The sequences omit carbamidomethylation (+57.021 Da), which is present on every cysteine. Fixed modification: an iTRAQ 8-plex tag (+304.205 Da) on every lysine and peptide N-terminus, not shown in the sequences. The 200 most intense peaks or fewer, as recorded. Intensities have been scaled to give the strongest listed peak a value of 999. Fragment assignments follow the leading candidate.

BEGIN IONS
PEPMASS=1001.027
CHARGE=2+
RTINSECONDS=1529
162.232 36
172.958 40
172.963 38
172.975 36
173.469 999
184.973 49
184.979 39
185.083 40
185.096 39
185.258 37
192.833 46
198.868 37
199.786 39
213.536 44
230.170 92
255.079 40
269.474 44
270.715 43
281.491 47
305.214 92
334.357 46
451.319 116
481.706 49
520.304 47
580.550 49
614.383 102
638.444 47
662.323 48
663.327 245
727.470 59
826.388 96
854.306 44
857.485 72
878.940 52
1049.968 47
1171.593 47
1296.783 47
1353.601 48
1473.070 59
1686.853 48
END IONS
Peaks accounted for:
m/z 451.319: y1 +K
m/z 614.383: y2 +Y
m/z 727.470: y3 +L
m/z 663.327: b3 +NED
m/z 826.388: b4 +Y
m/z 520.304: a2
m/z 305.214: intact tag
Leading candidate: NEDYIDGYLYK
Reliability: high
Mods: only the fixed ones
Calculated monoisotopic mass: 2000.0352 Da
Bonds covered: 5 of 10
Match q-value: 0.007
Protein: Transcription elongation factor SPT5 (SPT5, P27692)
Protein positions: 476-486
Measured neutral mass: 2000.039 Da

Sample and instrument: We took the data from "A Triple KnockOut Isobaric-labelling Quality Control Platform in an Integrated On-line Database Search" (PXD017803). The sample was prepared from Saccharomyces cerevisiae. Proteins were proteolysed with trypsin. Dissociation method: HCD.